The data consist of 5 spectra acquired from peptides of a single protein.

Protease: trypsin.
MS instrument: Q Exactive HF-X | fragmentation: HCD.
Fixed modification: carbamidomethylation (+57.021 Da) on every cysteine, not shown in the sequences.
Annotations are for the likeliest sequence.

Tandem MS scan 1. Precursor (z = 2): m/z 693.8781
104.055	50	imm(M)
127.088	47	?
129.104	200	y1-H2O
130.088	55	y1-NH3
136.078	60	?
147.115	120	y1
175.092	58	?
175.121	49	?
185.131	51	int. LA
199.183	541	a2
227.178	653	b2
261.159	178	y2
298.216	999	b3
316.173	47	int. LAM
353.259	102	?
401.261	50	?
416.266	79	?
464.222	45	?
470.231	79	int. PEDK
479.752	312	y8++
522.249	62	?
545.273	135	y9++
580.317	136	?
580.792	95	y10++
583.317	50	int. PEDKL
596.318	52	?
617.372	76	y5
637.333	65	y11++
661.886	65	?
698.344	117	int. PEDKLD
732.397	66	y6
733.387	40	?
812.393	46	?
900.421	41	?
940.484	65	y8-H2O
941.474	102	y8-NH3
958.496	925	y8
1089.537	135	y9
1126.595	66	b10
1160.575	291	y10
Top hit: LLAMPEDKLDNK [99%]

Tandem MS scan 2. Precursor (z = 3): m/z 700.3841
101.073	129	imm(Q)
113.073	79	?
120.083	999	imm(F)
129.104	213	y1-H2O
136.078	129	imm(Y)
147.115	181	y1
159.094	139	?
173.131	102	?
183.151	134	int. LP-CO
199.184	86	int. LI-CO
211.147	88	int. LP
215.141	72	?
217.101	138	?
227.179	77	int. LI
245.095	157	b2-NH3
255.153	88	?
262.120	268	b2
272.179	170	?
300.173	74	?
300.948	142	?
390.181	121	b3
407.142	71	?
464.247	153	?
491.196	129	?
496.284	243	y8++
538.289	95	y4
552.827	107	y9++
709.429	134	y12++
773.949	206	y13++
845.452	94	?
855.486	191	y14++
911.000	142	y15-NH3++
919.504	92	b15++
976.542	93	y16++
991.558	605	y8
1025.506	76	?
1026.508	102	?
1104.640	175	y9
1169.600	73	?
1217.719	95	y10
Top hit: FNQYESLILPLKDYLDK [99%]

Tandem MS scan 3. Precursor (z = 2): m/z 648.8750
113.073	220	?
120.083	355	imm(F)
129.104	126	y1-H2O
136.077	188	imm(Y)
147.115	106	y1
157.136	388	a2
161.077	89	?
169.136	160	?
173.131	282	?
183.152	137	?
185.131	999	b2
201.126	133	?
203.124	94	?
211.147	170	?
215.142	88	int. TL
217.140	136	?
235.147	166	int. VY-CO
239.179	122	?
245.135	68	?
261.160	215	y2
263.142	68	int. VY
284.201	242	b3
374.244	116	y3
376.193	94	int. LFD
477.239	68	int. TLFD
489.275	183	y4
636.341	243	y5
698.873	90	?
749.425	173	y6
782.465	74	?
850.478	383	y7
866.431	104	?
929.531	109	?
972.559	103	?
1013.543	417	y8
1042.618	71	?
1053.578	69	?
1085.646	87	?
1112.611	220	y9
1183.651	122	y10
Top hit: IAVYTLFDINK [99%]

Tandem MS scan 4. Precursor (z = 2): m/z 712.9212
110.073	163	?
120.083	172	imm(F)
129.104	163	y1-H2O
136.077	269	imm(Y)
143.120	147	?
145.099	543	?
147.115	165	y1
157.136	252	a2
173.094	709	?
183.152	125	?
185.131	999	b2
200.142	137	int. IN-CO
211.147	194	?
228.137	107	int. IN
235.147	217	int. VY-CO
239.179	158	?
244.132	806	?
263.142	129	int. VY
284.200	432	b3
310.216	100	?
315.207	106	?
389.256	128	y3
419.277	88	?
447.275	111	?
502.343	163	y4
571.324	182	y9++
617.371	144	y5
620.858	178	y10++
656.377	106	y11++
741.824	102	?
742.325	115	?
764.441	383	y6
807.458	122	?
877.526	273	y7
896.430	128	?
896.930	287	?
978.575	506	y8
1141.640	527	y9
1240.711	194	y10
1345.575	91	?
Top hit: IAVYTLFDINKK [99%]

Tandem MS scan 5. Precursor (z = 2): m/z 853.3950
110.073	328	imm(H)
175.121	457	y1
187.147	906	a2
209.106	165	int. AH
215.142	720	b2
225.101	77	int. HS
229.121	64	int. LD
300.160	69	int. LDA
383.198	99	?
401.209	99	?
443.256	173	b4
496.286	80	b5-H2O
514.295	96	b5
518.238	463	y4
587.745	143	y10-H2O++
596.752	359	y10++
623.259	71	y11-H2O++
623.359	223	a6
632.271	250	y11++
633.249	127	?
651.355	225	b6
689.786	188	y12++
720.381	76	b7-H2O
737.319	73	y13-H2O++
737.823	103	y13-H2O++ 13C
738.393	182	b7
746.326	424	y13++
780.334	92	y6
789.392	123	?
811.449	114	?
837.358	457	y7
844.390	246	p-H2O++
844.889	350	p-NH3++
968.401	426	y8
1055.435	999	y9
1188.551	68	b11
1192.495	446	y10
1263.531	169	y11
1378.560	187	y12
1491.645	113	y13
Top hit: TILDAHSMGFDNNDR [99%]

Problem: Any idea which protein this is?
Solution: Oleate hydratase (RAK27_11635, A0AAW9K542, Carnobacterium maltaromaticum).

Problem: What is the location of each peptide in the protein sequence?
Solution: TILDAHSMGFDNNDR (159-173), LLAMPEDKLDNK (179-190), FNQYESLILPLKDYLDK (249-265), IAVYTLFDINK (532-542), IAVYTLFDINKK (532-543).

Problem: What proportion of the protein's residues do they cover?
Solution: The protein has 566 residues and they cover 56 of them (10%).